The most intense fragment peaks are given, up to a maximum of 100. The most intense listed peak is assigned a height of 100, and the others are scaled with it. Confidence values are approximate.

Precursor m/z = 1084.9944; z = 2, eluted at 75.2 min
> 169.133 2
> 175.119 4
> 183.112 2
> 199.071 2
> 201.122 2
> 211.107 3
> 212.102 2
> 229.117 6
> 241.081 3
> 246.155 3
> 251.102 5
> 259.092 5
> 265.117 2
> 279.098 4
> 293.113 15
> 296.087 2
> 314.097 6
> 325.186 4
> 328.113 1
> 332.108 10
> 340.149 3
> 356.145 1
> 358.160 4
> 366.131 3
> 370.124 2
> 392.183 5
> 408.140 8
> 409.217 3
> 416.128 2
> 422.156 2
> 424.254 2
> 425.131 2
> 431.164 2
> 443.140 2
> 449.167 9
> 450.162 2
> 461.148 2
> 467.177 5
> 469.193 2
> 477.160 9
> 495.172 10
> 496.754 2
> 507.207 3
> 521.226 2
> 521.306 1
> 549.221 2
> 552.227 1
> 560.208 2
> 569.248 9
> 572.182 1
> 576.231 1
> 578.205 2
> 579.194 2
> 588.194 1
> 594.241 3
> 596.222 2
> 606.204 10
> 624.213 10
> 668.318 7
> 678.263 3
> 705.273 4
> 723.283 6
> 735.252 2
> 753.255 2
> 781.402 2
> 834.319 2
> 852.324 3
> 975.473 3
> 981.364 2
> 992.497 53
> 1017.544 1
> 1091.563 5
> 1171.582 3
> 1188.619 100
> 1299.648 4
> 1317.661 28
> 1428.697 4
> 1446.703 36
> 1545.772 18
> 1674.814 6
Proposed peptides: {"ESDYEVEEPVPNIVC(+57.02)YAR": 0.99}
PTMs: carbamidomethylation on C15 | Molecular formula: C94H141N23O34S | Calculated mass: 2167.9732 Da | Bond coverage: 14 of 17 | From protein: NTR domain-containing protein (DPMN_172131, A0A9D4E2J1) | Position in protein: 702-719 | Organism: Dreissena polymorpha | Order taken from the database: E1-D3, P11-N12
Fragment matches: 175.119: y1, 199.071: b2-H2O, 201.122: int EV-CO, 211.107: int EV-H2O, 212.102: int PN, 229.117: int EV, 241.081: int EE-H2O, 246.155: y2, 251.102: int DY-CO, 259.092: int EE, 265.117: int YE-CO, 279.098: int DY, 293.113: int YE, 314.097: b3-H2O, 325.186: int PNI, 332.108: b3, 340.149: int EVE-H2O, 356.145: int EEP, 358.160: int EVE, 366.131: int SDY, 392.183: int YEV, 408.140: int DYE, 409.217: y3, 424.254: int VPNI, 467.177: a4, 477.160: b4-H2O, 495.172: b4, 507.207: int DYEV, 521.226: int YEVE, 521.306: int PVPNI, 552.227: y4-NH3, 569.248: y4, 596.222: a5, 606.204: b5-H2O, 624.213: b5, 668.318: y5, 705.273: b6-H2O, 723.283: b6, 781.402: y6, 834.319: b7-H2O, 852.324: b7, 975.473: y8-NH3, 981.364: b8, 992.497: y8, 1091.563: y9, 1171.582: y10-NH3, 1188.619: y10, 1299.648: y11-H2O, 1317.661: y11, 1428.697: y12-H2O, 1446.703: y12, 1545.772: y13, 1674.814: y14

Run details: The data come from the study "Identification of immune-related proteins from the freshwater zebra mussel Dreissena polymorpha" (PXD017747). The analysed material came from Dreissena polymorpha. The protease here was trypsin. Spectra from Q Exactive HF.